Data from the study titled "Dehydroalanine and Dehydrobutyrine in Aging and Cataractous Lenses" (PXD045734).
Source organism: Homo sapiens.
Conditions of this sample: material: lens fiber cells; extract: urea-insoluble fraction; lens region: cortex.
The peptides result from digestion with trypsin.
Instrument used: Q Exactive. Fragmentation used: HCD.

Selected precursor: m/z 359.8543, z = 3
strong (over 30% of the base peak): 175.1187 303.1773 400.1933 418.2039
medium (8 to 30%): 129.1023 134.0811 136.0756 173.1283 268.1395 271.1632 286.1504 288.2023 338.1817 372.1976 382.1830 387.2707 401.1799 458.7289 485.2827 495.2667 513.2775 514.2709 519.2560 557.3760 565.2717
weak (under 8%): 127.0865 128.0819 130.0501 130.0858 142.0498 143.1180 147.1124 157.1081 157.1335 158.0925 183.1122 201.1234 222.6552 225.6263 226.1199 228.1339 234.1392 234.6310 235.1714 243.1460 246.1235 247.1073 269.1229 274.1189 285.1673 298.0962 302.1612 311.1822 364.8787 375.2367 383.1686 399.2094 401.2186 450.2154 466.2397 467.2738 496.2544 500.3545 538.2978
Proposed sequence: ERNIFDQR
Estimated probability: 99%
Modified residues: none; Mass error: +4.4 ppm; Bonds covered: 6 of 7; Protein's organism: Homo sapiens; Order taken from the database: E1-R2
Explained peaks:
- y_2, 303.1773
- b_3, 400.1933
- y_1, 175.1187
- y_3, 418.2039
- b_4, 513.2775
- a_4, 485.2827
- b_3-H2O, 382.1830
- b_2, 286.1504
- y_4, 565.2717
- y_3-NH3, 401.1799
- a_3, 372.1976
- b_2-H2O, 268.1395
- b_4-H2O, 495.2667
- b_2-NH3, 269.1229
- b_3-NH3, 383.1686
- y_1-NH3, 158.0925
- y_2-H2O, 285.1673
- b_4-NH3, 496.2544
- y_7-NH3^2+, 466.2397
- y_1-H2O, 157.1081
- internal NI, 228.1339